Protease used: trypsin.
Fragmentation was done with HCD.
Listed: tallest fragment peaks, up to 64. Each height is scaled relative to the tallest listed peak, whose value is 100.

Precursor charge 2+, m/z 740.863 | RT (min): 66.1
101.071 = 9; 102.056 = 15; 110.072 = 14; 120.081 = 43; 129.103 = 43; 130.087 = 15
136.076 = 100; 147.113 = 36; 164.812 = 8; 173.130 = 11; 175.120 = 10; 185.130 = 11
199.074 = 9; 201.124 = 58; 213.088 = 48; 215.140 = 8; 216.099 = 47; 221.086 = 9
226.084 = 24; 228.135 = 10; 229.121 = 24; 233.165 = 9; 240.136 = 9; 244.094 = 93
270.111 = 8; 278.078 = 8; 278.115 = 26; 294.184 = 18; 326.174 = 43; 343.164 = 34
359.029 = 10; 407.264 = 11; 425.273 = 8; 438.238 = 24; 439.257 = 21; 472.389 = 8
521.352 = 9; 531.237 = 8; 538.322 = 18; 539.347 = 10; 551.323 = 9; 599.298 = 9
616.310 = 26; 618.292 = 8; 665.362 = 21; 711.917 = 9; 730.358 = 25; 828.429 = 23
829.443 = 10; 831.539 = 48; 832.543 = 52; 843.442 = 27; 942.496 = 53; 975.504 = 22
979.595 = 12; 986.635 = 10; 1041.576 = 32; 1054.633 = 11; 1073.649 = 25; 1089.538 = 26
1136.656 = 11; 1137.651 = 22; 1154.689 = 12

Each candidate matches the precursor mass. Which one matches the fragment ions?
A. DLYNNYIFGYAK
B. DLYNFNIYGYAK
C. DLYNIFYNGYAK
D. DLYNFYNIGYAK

It is D, DLYNFYNIGYAK.

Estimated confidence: firm, 99%
Peak annotations:
| m/z | ion |
|---|---|
| 136.076 | imm(Y) |
| 201.124 | a_2 |
| 129.103 | y_1-H2O |
| 120.081 | imm(F) |
| 147.113 | y_1 |
| 1089.538 | y_9 |
| 229.121 | b_2 |
| 438.238 | y_4 |
| 828.429 | y_7 |
| 975.504 | y_8 |
| 665.362 | y_6 |
| 130.087 | y_1-NH3 |
| 551.323 | y_5 |
| 618.292 | y_10-NH3^2 |